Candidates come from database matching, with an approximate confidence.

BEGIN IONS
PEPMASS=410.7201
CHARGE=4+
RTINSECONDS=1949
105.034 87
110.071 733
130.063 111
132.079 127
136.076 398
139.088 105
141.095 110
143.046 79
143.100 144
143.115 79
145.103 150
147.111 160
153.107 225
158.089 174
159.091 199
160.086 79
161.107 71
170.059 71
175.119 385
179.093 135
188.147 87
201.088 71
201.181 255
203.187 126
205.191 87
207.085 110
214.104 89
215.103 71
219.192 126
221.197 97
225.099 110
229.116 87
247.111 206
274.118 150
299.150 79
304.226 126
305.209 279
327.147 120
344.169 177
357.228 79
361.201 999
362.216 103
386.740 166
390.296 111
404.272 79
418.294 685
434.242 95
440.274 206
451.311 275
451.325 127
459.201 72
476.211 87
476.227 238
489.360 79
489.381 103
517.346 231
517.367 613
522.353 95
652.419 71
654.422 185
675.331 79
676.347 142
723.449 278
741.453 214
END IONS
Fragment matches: 175.119 [y(1)]; 361.201 [y(2)]; 476.227 [y(3)]; 418.294 [b(1)]; 517.367 [b(2)]; 654.422 [b(3)]; 741.453 [b(4)]; 344.169 [y(2)-NH3]; 459.201 [y(3)-NH3]; 723.449 [b(4)-H2O]; 390.296 [a(1)]; 225.099 [int HS]; 110.071 [H immonium]; 136.076 [Y immonium]; 159.091 [W immonium]
Call: (+304.21)-LVHSYPYDWR (90%)
Modified residues: an iTRAQ 8-plex tag on the N-terminus | Molecular formula: C71[13C]7H110N19[15N]O19 | Calculated mass: 1638.8461 Da | Organism: Felis catus | Neutral mass: 1638.851 Da

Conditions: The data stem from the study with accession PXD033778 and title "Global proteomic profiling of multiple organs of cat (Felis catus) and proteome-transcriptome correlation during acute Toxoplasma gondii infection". Organism: Felis catus. The sample: time: 7 days post-infection. Digestion of the proteins employed trypsin. For these measurements the instrument was TripleTOF 5600.